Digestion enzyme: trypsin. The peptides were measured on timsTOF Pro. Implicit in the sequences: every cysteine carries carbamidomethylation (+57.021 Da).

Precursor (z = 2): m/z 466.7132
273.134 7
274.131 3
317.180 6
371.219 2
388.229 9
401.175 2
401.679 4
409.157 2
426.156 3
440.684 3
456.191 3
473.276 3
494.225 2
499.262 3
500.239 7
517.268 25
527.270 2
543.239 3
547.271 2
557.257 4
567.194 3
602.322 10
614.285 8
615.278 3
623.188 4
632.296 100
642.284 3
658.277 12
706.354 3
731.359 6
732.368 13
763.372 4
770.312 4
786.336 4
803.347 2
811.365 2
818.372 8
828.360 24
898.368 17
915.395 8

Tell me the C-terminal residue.
Arginine, symbol R.

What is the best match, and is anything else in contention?
NWDEAAAR - very high, 99%

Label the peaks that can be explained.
{"y4+": 388.23, "y5+": 517.27, "y6+": 632.30, "y7+": 818.37, "y5-H2O+": 499.26, "y5-NH3+": 500.24, "y6-H2O+": 614.29, "y6-NH3+": 615.28, "y7-NH3++": 401.18, "a2+": 273.13}